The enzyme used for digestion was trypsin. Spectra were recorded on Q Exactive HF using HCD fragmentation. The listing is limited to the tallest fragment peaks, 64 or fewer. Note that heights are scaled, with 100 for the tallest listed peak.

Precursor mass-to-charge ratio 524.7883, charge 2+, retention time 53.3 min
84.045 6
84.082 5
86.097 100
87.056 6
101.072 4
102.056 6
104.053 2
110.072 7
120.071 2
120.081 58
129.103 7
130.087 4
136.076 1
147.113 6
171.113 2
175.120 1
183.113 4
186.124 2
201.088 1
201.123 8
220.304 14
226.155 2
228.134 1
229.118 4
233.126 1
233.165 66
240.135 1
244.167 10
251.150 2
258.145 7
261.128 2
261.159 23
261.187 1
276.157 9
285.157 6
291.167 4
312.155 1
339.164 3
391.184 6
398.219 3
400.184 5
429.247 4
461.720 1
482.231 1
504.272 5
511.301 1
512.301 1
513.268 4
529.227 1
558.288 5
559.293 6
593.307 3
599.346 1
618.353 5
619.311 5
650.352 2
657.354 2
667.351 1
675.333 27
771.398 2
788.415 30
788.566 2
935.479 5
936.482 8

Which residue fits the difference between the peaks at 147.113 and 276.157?
The gap equals 129.044 and corresponds to glutamate (E), which has a residue mass of 129.043.

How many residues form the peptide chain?
9 residues.

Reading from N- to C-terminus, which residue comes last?
Lysine, K.

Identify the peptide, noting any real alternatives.
  LFIGNLDEK | 0.99

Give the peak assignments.
84.045 = imm E-H2O | 84.082 = imm K-NH3 | 86.097 = imm L/I | 87.056 = imm N | 102.056 = imm E | 120.081 = imm F | 129.103 = y1-H2O | 130.087 = y1-NH3 | 147.113 = y1 | 171.113 = int. IG | 201.123 = int. LD-CO | 228.134 = int. NL | 229.118 = int. LD | 233.165 = a2 | 258.145 = y2-H2O | 261.159 = b2 | 276.157 = y2 | 285.157 = int. IGN | 391.184 = y3 | 400.184 = int. GNLD | 504.272 = y4 | 675.333 = y6 | 771.398 = y7-NH3 | 788.415 = y7 | 935.479 = y8
Likely interfering peptide: FIHLSSLNVEANPK, 3+, precursor 523.62. Ions: 244.167 = y2 | 398.219 = b3 | 429.247 = y4 | 511.301 = b4 | 558.288 = y5 | 657.354 = y6